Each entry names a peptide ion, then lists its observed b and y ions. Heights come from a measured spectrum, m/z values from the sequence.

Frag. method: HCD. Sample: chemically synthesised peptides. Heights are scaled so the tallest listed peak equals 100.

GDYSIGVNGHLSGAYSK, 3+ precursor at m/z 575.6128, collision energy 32
(147.11 25) y1 / (173.06 9) b2 / (234.14 23) y2 / (336.12 13) b3 / (397.21 13) y3 / (423.15 11) b4
(431.72 11) y8 2+ / (460.24 5) y9 2+ / (517.26 36) y10 2+ / (525.27 5) y5 / (566.79 22) y11 2+ / (595.30 100) y12 2+
(612.30 32) y6 / (629.30 5) b13 2+ / (651.84 48) y13 2+ / (695.36 52) y14 2+ / (725.38 34) y7 / (776.89 8) y15 2+
(862.44 5) y8 / (919.46 22) y9 / (1033.51 20) y10 / (1189.60 12) y12

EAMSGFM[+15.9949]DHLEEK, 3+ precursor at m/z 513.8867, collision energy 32
(147.11 20) y1 / (201.09 16) b2 / (276.16 32) y2 / (328.17 2) y5 2+ / (332.13 1) b3 / (385.69 2) y6 2+
(405.20 12) y3 / (459.21 18) y7 2+ / (518.28 14) y4 / (532.74 29) y8 2+ / (561.25 61) y9 2+ / (604.77 100) y10 2+
(655.34 16) y5 / (670.29 12) y11 2+ / (705.81 1) y12 2+ / (770.37 19) y6 / (917.40 15) y7 / (1121.49 4) y9
(1208.53 5) y10

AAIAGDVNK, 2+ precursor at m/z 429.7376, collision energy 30
(143.08 22) b2 / (147.11 27) y1 / (256.17 17) b3 / (261.16 26) y2 / (358.70 7) y7 2+ / (360.22 12) y3
(532.27 52) y5 / (603.31 100) y6 / (716.39 31) y7 / (787.43 3) y8